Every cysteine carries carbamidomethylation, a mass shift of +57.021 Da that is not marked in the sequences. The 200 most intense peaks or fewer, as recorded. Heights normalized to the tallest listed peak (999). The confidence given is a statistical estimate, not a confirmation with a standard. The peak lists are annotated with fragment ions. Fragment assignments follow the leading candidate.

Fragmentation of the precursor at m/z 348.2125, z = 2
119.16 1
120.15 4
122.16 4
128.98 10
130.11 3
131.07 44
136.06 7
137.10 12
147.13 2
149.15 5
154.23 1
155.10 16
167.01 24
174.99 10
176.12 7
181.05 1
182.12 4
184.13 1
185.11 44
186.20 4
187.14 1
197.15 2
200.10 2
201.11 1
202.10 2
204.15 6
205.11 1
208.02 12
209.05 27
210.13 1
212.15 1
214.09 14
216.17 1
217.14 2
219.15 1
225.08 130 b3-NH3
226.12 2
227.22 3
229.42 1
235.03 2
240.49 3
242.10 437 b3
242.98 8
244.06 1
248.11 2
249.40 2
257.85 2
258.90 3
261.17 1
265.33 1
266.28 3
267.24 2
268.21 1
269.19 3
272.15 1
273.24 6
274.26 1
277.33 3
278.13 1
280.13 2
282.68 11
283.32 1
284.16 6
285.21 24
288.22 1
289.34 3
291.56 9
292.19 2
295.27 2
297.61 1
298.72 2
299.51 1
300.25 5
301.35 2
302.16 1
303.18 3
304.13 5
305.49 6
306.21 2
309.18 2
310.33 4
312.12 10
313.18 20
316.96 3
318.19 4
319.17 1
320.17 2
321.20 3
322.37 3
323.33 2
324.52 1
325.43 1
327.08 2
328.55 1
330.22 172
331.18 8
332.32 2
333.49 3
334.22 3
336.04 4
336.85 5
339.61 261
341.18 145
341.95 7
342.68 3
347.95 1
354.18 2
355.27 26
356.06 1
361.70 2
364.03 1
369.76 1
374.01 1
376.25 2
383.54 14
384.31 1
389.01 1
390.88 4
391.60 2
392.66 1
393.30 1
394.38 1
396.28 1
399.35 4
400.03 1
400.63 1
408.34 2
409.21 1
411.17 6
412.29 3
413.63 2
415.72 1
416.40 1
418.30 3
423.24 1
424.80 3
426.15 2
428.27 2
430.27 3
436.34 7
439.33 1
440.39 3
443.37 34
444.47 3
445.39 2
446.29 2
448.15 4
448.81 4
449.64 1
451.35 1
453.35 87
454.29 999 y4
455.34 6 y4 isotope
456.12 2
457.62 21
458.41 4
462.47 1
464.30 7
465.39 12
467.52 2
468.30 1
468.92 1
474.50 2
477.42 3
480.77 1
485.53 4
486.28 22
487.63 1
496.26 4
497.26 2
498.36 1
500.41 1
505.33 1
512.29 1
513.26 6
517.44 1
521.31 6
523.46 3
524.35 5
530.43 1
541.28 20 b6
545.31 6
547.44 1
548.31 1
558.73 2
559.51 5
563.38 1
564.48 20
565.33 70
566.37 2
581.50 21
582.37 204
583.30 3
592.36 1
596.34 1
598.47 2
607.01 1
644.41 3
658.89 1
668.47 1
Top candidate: AVADALK[+8.0142]
ID confidence: favoured
Alternative assignments: -

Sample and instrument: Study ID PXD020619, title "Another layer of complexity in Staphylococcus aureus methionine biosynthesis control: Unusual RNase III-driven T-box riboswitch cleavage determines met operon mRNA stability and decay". The sample was sourced from Staphylococcus aureus subsp. aureus str. Newman. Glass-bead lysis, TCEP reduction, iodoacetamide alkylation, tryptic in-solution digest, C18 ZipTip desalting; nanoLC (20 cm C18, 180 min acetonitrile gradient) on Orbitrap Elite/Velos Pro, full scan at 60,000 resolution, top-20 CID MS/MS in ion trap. Digestion protease: trypsin. Fragmented using CID. MS2 resolution: low (0.5 m/z tolerance).